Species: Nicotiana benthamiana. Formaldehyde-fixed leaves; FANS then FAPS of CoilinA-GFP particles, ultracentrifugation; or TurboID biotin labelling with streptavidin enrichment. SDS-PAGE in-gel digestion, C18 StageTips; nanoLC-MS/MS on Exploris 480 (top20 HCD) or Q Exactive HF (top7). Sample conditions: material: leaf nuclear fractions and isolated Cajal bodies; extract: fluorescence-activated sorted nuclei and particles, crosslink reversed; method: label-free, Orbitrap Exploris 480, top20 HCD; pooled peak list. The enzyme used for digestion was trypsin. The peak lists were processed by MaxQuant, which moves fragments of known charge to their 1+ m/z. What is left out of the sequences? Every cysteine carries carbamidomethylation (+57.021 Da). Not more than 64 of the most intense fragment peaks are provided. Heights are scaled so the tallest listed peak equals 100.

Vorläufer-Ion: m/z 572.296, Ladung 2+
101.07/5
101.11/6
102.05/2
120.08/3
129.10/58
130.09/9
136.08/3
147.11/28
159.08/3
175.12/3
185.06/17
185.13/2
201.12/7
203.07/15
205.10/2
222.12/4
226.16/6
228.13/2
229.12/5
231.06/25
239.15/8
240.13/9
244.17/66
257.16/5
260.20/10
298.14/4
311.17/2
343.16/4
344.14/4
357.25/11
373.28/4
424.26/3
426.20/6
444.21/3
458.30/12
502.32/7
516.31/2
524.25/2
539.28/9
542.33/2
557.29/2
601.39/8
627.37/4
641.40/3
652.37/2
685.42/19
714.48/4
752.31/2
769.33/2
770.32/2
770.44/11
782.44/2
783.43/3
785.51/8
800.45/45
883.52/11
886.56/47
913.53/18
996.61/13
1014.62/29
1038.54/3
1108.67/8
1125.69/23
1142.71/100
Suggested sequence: DDLDNLTLPK - almost certain
Modifications: none; Formula: C49H82N12O19; Calculated monoisotopic mass: 1142.5819 Da; Bonds covered: 7 of 9; Order not fixed by the main ion series: N5-L6
Annotated peaks: 101.11 imm(K) | 129.10 y1-18 | 130.09 y1-17 | 147.11 y1 | 203.07 a2 | 226.16 y2-18 | 231.06 b2 | 244.17 y2 | 343.16 LDN internal | 344.14 b3 | 357.25 y3 | 444.21 DNLT internal | 458.30 y4 | 685.42 y6 | 769.33 b7-18 | 770.32 b7-17 | 782.44 y7-18 | 783.43 y7-17 | 800.45 y7 | 913.53 y8